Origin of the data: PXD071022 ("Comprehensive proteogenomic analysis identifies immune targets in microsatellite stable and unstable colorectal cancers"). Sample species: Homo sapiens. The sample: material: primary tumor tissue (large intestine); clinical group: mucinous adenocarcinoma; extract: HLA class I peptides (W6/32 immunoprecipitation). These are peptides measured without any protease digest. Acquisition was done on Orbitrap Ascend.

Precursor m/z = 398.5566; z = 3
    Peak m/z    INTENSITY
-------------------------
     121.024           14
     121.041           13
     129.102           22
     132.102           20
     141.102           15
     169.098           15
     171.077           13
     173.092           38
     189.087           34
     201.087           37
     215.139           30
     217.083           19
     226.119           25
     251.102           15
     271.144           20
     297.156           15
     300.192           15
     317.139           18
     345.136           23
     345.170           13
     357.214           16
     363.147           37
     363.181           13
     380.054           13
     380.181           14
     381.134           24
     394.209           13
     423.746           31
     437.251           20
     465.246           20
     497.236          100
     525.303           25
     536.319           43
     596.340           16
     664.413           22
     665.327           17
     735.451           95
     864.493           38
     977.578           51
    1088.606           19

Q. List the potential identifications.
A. SEIEAKVRYV, 99%

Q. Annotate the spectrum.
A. a2 at 189.087 | b2 at 217.083 | y7-H2O(2+) at 423.746 | y3 at 437.251 | y4 at 536.319 | y5 at 664.413 | y6 at 735.451 | y7 at 864.493 | y8 at 977.578 | y9-H2O at 1088.606

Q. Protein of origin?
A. Talin-1 (TLN1, Q9Y490), residues 290 to 299.

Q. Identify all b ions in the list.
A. b2.